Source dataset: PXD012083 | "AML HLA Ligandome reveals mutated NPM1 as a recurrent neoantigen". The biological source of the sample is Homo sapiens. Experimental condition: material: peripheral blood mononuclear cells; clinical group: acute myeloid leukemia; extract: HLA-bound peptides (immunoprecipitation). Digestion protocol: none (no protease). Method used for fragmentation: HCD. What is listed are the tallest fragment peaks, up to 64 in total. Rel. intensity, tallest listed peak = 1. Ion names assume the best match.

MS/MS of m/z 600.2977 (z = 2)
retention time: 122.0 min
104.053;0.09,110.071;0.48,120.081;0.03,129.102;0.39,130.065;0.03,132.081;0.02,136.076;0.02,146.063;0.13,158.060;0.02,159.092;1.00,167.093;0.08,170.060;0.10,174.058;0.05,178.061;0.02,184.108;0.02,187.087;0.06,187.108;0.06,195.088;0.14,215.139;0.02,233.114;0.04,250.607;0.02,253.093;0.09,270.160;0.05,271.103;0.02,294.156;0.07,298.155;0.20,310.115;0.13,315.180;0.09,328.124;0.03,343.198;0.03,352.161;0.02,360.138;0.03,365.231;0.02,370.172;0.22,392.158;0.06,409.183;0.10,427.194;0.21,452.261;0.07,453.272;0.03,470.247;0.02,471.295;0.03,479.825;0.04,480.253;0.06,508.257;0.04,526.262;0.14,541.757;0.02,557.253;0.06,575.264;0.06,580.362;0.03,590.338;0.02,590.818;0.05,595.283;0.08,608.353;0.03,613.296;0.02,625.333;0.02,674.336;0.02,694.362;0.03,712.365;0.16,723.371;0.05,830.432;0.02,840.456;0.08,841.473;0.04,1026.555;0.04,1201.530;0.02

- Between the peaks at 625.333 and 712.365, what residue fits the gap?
  The step is 87.032; serine (S) has residue mass 87.032 and matches it.

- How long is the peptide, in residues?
  Peptide length = 10 residues.

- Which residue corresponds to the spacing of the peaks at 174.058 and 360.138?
  It works out to 186.080, which fits tryptophan (W) (residue mass 186.079).

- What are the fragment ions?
  233.114 -> y2 | 370.172 -> y3 | 427.194 -> y4 | 526.262 -> y5 | 625.333 -> y6 | 712.365 -> y7 | 840.456 -> y8 | 174.058 -> b1 | 360.138 -> b2 | 575.264 -> b4 | 674.336 -> b5 | 830.432 -> b7 | 541.757 -> b9^2 | 352.161 -> y3-18 | 409.183 -> y4-18 | 508.257 -> y5-18 | 694.362 -> y7-18 | 557.253 -> b4-18 | 146.063 -> a1 | 167.093 -> internal GH-28 | 187.108 -> internal SV | 195.088 -> internal GH | 253.093 -> internal HD | 294.156 -> internal VGH | 310.115 -> internal GHD | 315.180 -> internal WK | 343.198 -> internal SVVG | 104.053 -> immonium M | 110.071 -> immonium H | 159.092 -> immonium W

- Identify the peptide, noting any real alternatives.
  [Acetyl]-MWKSVVGHDV
Estimated probability: 99%
Close rivals: -